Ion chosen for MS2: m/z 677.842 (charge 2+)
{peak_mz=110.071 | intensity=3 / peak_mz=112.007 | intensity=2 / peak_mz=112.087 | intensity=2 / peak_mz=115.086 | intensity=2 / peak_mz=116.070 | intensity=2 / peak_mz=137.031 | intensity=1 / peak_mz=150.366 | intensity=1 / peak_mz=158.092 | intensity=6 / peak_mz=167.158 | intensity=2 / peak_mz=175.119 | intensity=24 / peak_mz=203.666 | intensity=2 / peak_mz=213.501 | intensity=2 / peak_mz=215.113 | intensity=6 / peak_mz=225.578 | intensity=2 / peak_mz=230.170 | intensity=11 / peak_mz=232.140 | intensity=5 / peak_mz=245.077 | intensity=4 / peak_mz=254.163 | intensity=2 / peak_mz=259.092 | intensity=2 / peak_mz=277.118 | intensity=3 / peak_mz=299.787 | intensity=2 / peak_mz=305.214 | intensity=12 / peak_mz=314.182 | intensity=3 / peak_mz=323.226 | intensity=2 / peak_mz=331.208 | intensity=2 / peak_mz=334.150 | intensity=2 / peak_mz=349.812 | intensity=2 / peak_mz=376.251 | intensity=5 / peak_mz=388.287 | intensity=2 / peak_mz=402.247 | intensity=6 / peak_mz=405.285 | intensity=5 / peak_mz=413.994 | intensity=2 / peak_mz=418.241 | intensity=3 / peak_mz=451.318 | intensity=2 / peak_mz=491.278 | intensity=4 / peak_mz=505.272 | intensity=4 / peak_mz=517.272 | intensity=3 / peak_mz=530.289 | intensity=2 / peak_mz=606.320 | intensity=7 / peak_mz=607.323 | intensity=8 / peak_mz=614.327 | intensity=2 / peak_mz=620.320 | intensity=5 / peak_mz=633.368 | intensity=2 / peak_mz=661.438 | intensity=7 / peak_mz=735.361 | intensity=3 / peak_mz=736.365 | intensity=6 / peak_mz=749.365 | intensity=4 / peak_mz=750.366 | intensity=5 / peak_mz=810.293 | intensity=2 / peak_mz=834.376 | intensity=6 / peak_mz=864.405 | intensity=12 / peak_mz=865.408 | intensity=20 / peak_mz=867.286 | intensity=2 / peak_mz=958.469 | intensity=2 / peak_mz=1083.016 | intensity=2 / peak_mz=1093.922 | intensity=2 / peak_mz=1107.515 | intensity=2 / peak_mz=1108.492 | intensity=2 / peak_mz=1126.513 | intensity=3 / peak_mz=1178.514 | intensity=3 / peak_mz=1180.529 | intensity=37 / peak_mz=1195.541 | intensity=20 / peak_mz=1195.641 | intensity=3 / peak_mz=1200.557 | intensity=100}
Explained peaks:
175.119,y1+ +R
232.140,y2+ +G
331.208,y3+ +V
418.241,y4+ +S
505.272,y5+ +S
606.320,y6+ +T
735.361,y7+ +E
864.405,y8+ +E
376.251,b1+ +[TMTpro]-A
491.278,b2+ +D
620.320,b3+ +E
749.365,b4+ +E
158.092,y1-NH3+
215.113,y2-NH3+
314.182,y3-NH3+
112.087,immonium R-NH3
305.214,tag ion
Best candidate: [TMTpro]-ADEETSSVGR
Match confidence: 0.99
PTMs: a TMTpro tag on the N-terminus
Calculated monoisotopic mass: 1353.6697 Da
Share of listed intensity explained: 26%
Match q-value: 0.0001
Source protein: 5-azacytidine-induced protein 2 (Azi2, Q9QYP6)
Residues: 78-87
Measured neutral mass: 1353.669 Da
Stretches of unproven order: none

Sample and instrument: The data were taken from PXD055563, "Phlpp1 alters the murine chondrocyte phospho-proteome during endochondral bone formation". Sample: Mus musculus. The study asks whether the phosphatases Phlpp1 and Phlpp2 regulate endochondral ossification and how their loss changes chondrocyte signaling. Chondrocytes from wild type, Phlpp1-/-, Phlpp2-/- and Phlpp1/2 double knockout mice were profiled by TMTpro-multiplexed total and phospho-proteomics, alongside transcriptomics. The sample: material: chondrocytes; extract: total protein (unenriched); fraction: 04. Enzyme: trypsin. MS/MS acquired on Orbitrap Fusion Lumos.